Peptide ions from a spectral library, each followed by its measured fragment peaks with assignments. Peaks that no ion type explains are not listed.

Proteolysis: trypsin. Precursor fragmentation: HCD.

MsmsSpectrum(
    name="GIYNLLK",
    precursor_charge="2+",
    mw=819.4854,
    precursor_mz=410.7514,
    mzs=[86.097,87.055,129.103,130.086,136.076,143.118,147.113,171.113,200.140,228.135,260.198,278.115,341.218,373.282,391.199,470.300,487.325,650.390],
    intensities=[49.0,2.1,10.7,9.7,23.8,100.0,16.4,6.0,3.2,3.2,12.3,27.6,2.6,5.6,23.3,2.1,7.6,35.3],
    label=["imm L/I","imm N","y1-H2O","y1-NH3","imm Y","a2","y1","b2","internal NL-CO","internal NL","y2","internal YN","internal NLL","y3","internal IYN","y4-NH3","y4","y5"]
)
Estimated probability: 0.99

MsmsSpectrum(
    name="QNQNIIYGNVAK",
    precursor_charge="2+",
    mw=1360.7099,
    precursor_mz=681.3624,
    mzs=[147.113,218.152,226.083,243.109,468.182,488.283,581.264,651.345,672.353,672.853,764.434,991.550],
    intensities=[39.6,39.6,21.6,31.3,38.3,34.1,37.8,69.9,26.1,30.0,100.0,30.5],
    label=["y1","y2","b2-NH3","b2","b4-NH3","y5","b5-NH3","y6","prec-H2O^2","prec-NH3^2","y7","y9"]
)
Estimated probability: 0.99